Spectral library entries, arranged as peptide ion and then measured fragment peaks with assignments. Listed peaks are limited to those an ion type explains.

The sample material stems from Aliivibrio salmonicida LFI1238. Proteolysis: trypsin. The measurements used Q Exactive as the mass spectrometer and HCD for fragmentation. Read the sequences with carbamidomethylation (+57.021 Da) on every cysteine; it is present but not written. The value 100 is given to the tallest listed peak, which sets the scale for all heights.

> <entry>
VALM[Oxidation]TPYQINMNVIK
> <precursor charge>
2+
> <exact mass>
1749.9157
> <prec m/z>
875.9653
1320.698  31 (y11)
1219.650  100 (y10)
1122.598  14 (y9)
959.534  18 (y8)
831.474  26 (y7)
718.391  36 (y6)
514.270  15 (b5-H2O)
473.308  17 (y4)
431.232  19 (b4)
389.182  41 (internal PYQ)
362.173  23 (internal LM[Oxidation]T)
345.159  23 (internal MNV)
344.163  26 (internal LM[Oxidation]T-H2O)
332.164  16 (internal ALM[Oxidation])
284.197  61 (b3)
261.126  47 (internal LM[Oxidation])
260.197  29 (y2)
249.090  31 (internal M[Oxidation]T)
231.080  23 (internal M[Oxidation]T-H2O)
171.113  75 (b2)
147.113  26 (y1)
143.118  34 (a2)
136.076  16 (imm Y)
129.102  14 (y1-H2O)
$$$$
ID confidence: very strong, 99%

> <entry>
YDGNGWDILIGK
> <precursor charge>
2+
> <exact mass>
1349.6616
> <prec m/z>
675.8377
1072.576  3 (y10)
901.507  6 (y8)
658.413  7 (y6)
543.386  4 (y5)
472.219  3 (internal GWDI)
430.302  12 (y4)
359.134  3 (internal GWD)
342.202  5 (internal DIL)
336.119  4 (b3)
317.218  18 (y3)
279.097  19 (b2)
251.102  20 (a2)
229.118  5 (internal DI)
227.175  3 (internal IL)
204.134  56 (y2)
201.123  3 (internal DI-CO)
199.180  3 (internal IL-CO)
187.108  4 (y2-NH3)
186.124  10 (y2-H2O)
172.071  4 (internal GN)
159.092  8 (imm W)
147.113  14 (y1)
136.076  100 (imm Y)
130.086  8 (y1-NH3)
129.102  21 (y1-H2O)
$$$$
ID confidence: very strong, 99%

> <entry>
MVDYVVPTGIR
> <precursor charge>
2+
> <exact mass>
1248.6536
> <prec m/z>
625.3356
1019.551  24 (y9)
904.524  13 (y8)
741.461  23 (y7)
642.393  39 (y6)
543.324  48 (y5)
526.298  7 (y5-NH3)
509.206  6 (b4)
481.211  8 (a4)
477.234  5 (internal VDYV)
378.165  18 (internal VDY)
369.212  2 (internal PTGI)
346.143  36 (b3)
279.097  15 (internal DY)
263.139  4 (internal YV)
256.129  2 (internal PTG)
251.102  11 (internal DY-CO)
235.144  3 (internal YV-CO)
231.116  27 (b2)
215.103  3 (internal VD)
203.121  100 (a2)
199.144  3 (internal VV)
175.119  10 (y1)
158.093  2 (y1-NH3)
136.076  15 (imm Y)
104.053  39 (imm M)
$$$$
ID confidence: very strong, 99%